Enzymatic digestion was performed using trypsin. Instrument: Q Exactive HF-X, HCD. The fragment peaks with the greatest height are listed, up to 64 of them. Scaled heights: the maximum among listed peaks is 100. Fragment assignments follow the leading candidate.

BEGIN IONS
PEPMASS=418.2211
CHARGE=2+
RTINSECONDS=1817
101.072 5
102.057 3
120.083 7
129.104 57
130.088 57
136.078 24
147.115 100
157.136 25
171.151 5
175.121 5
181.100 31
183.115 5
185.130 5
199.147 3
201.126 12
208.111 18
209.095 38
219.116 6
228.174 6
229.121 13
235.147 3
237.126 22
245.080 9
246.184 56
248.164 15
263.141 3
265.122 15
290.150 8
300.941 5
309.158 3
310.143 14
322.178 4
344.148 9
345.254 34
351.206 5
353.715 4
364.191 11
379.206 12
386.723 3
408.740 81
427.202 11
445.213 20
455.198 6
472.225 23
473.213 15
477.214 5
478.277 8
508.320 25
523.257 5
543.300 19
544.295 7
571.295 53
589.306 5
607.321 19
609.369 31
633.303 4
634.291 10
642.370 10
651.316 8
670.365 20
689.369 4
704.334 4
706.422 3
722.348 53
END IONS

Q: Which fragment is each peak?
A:
y1 +K 147.115
y2 +T 248.164
y3 +M 379.206
y4 +V 478.277
y5 +E 607.321
y6 +D 722.348
b2 +ID 229.121
y1-H2O 129.104
y1-NH3 130.088
y5-H2O 589.306
y6-H2O 704.334
a2 201.126
internal-DEV 344.148
E immonium 102.057

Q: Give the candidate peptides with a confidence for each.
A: IDEVMTK (confidence 0.99)

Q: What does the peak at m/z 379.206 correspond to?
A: mz=379.206; ion=y3; description=the last 3 residues (MTK), charge 1+

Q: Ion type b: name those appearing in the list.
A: b2.

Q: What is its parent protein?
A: Inosine-5'-monophosphate dehydrogenase (guaB, A0AAW9K2J8, Carnobacterium maltaromaticum), residues 155 to 161.